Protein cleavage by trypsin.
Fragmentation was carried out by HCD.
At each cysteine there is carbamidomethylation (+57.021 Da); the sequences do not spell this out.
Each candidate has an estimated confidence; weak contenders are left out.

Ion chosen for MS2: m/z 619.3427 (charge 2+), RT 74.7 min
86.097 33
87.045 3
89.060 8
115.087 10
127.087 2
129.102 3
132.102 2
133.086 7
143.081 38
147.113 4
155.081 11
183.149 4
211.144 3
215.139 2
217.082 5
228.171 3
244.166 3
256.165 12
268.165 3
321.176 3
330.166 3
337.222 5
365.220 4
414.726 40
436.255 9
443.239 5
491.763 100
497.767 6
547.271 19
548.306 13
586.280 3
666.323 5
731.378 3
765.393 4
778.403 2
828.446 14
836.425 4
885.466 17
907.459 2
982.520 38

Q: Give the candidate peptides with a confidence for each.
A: {"[Carbamyl]-VLPGPIAPESSK": "99%"}

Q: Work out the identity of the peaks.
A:
m/z 86.10: imm. L/I
m/z 115.09: a1
m/z 127.09: int PG-28
m/z 129.10: y1-18
m/z 143.08: b1
m/z 147.11: y1
m/z 155.08: int PG
m/z 183.15: int LP-28
m/z 211.14: int LP
m/z 217.08: int ES
m/z 228.17: a2
m/z 256.17: b2
m/z 268.17: int LPG
m/z 321.18: y3
m/z 365.22: int LPGP
m/z 414.73: y8^2
m/z 436.26: int PGPIA
m/z 443.24: y9^2
m/z 491.76: y10^2
m/z 547.27: y5
m/z 548.31: y11^2
m/z 828.45: y8
m/z 885.47: y9
m/z 982.52: y10

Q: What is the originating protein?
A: Chromodomain-helicase-DNA-binding protein 8 (CHD8, Q9HCK8), residues 2405 to 2416.

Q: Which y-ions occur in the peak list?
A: y1, y3, y5, y8, y9, y10 and y11.

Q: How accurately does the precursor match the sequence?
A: Taking 619.3430 as the calculated m/z, the error equals -0.4 ppm.